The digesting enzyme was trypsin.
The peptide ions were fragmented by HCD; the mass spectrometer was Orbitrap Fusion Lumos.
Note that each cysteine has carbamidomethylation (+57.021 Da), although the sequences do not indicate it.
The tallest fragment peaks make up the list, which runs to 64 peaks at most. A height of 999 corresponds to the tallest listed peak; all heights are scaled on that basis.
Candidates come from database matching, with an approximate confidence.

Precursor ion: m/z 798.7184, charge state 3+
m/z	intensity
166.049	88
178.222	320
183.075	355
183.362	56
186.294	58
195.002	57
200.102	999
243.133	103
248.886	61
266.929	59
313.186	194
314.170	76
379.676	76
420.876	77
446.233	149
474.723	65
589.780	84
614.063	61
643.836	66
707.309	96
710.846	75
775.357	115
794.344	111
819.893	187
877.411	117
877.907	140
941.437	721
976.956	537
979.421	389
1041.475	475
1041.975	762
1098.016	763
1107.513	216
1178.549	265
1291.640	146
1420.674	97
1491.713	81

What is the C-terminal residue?
Arginine, written R.

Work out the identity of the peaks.
446.233 is y4, 707.309 is y6, 794.344 is y7, 979.421 is y9, 1107.513 is y10, 1178.549 is y11, 589.780 is y11^2+, 1291.640 is y12, 1420.674 is y13, 710.846 is y13^2+, 1491.713 is y14, 819.893 is y15^2+, 877.411 is y16^2+, 941.437 is y18^2+, 976.956 is y19^2+, 1041.475 is y20^2+, 1098.016 is y21^2+, 200.102 is b2, 313.186 is b3, 183.075 is b2-NH3, 243.133 is internal IE, 314.170 is internal IEA, 877.907 is y16^2+ 13C, 1041.975 is y20^2+ 13C

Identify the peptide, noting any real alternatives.
AQIEAGADFAEIAKANSTCPSSR [high, 99%]

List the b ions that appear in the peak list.
b2 and b3.

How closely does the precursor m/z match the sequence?
The error is +2.2 ppm relative to the theoretical m/z of 798.7167.

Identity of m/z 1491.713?
m/z 1491.713 is identified as y14, representing the last 14 residues (AEIAKANSTCPSSR), charge 1+.